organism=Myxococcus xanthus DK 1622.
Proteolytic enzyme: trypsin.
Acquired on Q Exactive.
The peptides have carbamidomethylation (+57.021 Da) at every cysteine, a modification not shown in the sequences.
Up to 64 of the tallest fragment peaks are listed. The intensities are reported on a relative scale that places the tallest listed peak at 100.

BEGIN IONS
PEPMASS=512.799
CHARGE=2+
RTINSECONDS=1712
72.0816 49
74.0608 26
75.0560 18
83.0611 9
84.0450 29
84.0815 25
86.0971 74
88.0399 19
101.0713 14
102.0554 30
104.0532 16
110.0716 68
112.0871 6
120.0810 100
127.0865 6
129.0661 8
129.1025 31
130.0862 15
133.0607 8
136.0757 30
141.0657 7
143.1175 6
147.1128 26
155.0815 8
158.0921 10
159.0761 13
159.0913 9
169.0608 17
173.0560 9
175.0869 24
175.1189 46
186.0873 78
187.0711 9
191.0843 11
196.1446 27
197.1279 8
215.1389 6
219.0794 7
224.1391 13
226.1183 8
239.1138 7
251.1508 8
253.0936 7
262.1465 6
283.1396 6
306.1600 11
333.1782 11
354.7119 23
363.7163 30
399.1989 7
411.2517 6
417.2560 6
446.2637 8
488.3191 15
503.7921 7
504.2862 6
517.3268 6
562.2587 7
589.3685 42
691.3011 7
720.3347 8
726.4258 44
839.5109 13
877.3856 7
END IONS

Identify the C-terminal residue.
It is arginine (R).

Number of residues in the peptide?
Its length is 9 residues.

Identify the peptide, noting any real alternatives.
GQIHTLLSR
Reliability: 99%
Next best: nothing close

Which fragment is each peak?
| m/z | ion |
|---|---|
| 175.1189 | y1 |
| 488.3191 | y4 |
| 589.3685 | y5 |
| 726.4258 | y6 |
| 363.7163 | y6++ |
| 839.5109 | y7 |
| 186.0873 | b2 |
| 354.7119 | y6-H2O++ |
| 411.2517 | y7-H2O++ |
| 169.0608 | b2-NH3 |
| 158.0921 | a2 |
| 503.7921 | precursor-H2O++ |
| 504.2862 | precursor-NH3++ |
| 74.0608 | immonium T |
| 84.0450 | immonium Q-NH3 |
| 86.0971 | immonium L/I |
| 101.0713 | immonium Q |
| 110.0716 | immonium H |
| 112.0871 | immonium R-NH3 |

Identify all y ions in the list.
y1, y4, y5, y6 and y7.

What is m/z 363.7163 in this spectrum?
The peak at m/z 363.7163 is the ion y6++, which here means the last 6 residues (HTLLSR), charge 2+.

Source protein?
Phosphate transport regulator (MXAN_2281, Q1DA21), residues 76 to 84.

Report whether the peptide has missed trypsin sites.
No missed cleavages.